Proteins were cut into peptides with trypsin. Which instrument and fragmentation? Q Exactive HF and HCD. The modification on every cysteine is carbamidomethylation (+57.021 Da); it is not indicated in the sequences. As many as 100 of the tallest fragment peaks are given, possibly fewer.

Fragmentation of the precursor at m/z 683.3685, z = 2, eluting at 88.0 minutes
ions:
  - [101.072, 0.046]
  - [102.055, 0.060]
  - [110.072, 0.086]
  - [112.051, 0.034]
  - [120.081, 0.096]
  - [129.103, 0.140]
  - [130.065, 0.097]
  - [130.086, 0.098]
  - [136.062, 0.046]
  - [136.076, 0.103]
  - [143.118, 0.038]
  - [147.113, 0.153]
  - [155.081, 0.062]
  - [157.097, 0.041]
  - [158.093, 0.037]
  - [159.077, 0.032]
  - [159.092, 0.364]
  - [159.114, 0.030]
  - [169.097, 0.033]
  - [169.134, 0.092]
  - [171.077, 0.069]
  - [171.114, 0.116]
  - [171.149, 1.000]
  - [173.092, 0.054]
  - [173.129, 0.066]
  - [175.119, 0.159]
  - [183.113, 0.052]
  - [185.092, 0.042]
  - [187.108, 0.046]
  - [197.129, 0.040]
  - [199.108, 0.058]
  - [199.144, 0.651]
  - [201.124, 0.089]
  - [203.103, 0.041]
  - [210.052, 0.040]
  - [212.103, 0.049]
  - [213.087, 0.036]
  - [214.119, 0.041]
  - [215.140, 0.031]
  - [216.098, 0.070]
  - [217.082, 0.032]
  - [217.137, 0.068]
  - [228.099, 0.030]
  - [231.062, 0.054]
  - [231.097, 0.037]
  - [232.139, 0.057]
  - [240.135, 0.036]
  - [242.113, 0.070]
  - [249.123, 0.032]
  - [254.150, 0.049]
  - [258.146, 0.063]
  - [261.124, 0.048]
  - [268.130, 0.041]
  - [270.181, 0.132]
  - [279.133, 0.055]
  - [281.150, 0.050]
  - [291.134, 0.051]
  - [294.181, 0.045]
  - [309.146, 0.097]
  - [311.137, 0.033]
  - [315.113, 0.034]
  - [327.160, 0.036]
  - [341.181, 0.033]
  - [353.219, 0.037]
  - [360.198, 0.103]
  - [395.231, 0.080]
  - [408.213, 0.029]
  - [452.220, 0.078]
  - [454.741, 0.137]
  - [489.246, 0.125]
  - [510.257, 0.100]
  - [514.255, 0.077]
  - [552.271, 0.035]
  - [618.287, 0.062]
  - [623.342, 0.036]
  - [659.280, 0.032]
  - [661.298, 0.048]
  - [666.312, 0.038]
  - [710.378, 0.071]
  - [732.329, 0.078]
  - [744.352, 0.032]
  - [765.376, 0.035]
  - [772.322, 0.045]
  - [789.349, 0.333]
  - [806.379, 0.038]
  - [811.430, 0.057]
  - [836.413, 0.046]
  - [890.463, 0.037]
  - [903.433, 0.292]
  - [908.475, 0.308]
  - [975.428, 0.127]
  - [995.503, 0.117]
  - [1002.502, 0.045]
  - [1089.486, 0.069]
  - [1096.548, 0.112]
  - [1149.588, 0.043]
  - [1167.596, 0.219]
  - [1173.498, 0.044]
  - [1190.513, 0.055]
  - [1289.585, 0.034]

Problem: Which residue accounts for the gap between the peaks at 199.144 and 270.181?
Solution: The spacing of 71.037 matches alanine (A), whose residue mass is 71.037.

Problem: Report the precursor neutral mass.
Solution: The expression (m/z − 1.00728) × 2 evaluates to 1364.722 Da.

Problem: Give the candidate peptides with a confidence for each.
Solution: VVATSPTSIDTFK (almost certain)

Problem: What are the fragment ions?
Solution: 147.113 = y1, 294.181 = y2, 395.231 = y3, 510.257 = y4, 623.342 = y5, 710.378 = y6, 811.430 = y7, 908.475 = y8, 454.741 = y8++, 995.503 = y9, 1096.548 = y10, 1167.596 = y11, 199.144 = b2, 270.181 = b3, 129.103 = y1-H2O, 130.086 = y1-NH3, 890.463 = y8-H2O, 489.246 = y9-H2O++, 1149.588 = y11-H2O, 353.219 = b4-H2O, 171.149 = a2, 143.118 = internal VA-CO, 155.081 = internal AT-H2O, 157.097 = internal SP-CO, 171.114 = internal VA, 173.092 = internal AT, 173.129 = internal SI-CO, 183.113 = internal SI-H2O, 185.092 = internal SP, 199.108 = internal PT, 201.124 = internal SI, 217.082 = internal DT, 249.123 = internal TF, 514.255 = internal PTSID, 120.081 = immonium F
Probably mixed in: VVGCSSAVVTNWGNEEQGR, charge 3, m/z 683.65; its peaks: 175.119 = y1, 232.139 = y2, 360.198 = y3, 618.287 = y5, 661.298 = b7, 732.329 = y6, 789.349 = y7, 975.428 = y8, 1289.585 = y11